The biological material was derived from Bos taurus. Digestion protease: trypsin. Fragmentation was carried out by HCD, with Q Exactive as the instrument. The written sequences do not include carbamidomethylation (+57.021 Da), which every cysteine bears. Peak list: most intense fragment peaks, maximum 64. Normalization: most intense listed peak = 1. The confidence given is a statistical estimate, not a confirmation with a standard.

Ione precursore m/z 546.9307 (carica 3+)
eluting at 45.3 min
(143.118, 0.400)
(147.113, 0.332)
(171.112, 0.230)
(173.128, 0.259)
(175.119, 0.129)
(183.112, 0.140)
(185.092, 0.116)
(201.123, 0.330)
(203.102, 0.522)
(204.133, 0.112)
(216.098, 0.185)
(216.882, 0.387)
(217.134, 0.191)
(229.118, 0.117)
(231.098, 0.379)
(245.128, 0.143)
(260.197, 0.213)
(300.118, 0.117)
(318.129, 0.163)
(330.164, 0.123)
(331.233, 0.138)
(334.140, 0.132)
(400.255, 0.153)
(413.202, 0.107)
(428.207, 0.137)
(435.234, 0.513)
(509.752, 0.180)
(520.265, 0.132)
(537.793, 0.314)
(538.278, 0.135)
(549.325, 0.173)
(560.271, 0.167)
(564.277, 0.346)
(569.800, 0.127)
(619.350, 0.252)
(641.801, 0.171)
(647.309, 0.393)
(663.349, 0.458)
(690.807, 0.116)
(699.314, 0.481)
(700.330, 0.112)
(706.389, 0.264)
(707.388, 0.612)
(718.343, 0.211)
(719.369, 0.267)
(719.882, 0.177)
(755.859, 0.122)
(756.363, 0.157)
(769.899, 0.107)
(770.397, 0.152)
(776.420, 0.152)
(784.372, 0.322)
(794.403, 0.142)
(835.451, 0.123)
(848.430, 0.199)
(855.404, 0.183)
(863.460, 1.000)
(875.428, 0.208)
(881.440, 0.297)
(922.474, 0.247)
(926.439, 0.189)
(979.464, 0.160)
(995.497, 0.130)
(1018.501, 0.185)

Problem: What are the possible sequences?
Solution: AGLDYTHSYQNEIK [high]

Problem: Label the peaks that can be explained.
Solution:
y1 147.11
y2 260.20
y6 794.40
y7 881.44
y8 1018.50
y8^2 509.75
y9^2 560.27
y10^2 641.80
y11^2 699.31
y12^2 755.86
y13^2 784.37
y11-NH3^2 690.81
y12^2 13C 756.36

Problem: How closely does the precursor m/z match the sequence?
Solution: m/z calculated: 546.9301. Resulting error: +1.0 ppm.

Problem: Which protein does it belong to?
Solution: Nesprin-2 (SYNE2, F1MF78), residues 4635 to 4648.

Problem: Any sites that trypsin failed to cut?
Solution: No site was missed.